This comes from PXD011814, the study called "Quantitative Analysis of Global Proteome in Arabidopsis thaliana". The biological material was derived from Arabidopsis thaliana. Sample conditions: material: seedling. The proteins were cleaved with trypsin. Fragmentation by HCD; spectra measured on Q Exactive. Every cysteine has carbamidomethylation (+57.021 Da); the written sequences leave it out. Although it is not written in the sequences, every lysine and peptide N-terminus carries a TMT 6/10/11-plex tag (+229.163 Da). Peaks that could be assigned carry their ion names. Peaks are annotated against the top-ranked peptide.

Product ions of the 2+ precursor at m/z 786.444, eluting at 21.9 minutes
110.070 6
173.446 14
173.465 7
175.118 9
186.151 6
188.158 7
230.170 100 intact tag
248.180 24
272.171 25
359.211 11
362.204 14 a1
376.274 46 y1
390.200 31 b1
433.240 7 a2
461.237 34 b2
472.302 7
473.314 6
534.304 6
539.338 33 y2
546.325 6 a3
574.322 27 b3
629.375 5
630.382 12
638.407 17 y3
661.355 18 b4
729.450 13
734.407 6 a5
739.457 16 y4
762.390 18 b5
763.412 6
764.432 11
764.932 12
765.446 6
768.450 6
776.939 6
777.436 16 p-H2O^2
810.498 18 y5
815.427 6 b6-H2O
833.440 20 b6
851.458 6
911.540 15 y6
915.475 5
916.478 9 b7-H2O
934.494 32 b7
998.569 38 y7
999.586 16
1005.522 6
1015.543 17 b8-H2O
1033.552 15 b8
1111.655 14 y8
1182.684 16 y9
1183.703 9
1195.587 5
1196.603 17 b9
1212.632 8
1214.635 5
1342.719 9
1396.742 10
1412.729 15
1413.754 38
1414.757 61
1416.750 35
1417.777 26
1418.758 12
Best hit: CALSTATVYK
Est. probability: 99%
Modified residues: only the fixed ones; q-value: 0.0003; Observed mass: 1570.873 Da; Order not shown by the fragments: none